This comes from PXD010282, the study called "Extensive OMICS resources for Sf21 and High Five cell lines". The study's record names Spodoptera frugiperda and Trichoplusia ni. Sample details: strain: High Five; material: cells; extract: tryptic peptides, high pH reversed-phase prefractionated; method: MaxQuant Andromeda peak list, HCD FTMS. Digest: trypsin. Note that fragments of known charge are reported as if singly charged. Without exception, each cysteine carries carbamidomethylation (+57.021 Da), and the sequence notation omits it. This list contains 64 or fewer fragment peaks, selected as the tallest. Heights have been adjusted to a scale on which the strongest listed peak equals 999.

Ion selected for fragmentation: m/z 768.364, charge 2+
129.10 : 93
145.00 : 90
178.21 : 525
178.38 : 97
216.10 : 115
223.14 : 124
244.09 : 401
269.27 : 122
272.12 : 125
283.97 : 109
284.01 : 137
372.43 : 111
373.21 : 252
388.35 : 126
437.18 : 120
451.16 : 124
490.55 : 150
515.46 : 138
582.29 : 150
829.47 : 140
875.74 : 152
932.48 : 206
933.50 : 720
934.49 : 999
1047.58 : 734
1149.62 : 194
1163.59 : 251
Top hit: GGEEDYGDVLKPEK
Match probability: 60%
Next best: something unlisted (40%)
Observed mass: 1534.713 Da
Fragment ions: 373.21 -> y3, 1163.59 -> y10, 244.09 -> b3, 129.10 -> y1-H2O, 216.10 -> a3